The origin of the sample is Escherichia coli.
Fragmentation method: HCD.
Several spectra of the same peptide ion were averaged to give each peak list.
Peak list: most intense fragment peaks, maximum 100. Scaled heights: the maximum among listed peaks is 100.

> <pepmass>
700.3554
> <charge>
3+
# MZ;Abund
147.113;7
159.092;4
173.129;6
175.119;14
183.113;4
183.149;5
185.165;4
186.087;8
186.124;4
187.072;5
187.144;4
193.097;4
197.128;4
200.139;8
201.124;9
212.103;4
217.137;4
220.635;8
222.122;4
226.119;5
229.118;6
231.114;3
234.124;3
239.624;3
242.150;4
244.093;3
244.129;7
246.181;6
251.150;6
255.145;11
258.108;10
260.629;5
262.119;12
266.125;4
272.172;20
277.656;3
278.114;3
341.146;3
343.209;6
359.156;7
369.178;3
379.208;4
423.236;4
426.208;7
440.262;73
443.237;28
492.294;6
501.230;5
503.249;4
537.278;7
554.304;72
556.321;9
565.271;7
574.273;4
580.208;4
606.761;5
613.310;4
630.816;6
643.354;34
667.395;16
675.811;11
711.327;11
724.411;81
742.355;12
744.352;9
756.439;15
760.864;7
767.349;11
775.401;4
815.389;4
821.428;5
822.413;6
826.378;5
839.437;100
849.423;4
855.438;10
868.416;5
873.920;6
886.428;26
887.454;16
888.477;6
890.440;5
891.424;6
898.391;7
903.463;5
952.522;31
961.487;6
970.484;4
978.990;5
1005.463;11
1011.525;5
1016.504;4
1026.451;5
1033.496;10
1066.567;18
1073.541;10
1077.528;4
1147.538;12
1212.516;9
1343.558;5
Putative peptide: AADN(+0.98)KSLGQFNLDGINPAPR (confidence 99%)
Modified residues: deamidation on N4; Formula: C90H143N27O31; Calculated monoisotopic mass: 2098.0443 Da; From protein: Chaperone protein DnaK (dnaK, P0A6Y8); Taxon: Escherichia coli; Order taken from the database: N4-K5, S6-Q9
Assignments: 173.129: SL-CO internal; 175.119: y1+; 183.113: SL-H2O internal; 186.087: GQ internal; 187.072: AD internal; 201.124: SL internal; 212.103: NP internal; 220.635: y4++; 229.118: LD internal; 234.124: FN-CO internal; 244.129: N(+0.98)K internal; 255.145: y2-NH3+; 258.108: b3+; 262.119: FN internal; 272.172: y2+; 277.656: y5++; 343.209: y3+; 359.156: DN(+0.98)K internal; 423.236: y4-NH3+; 440.262: y4+; 501.230: b5+; 537.278: y5-NH3+; 554.304: y5+; 565.271: b11-H2O++; 574.273: b11++; 630.816: b12++; 667.395: y6+; 724.411: y7+; 821.428: y8-H2O+; 822.413: y8-NH3+; 839.437: y8+; 868.416: b9-H2O+; 886.428: b9+; 952.522: y9+; 970.484: y18-NH3++; 978.990: y18++; 1033.496: b10+; 1066.567: y10+; 1147.538: b11+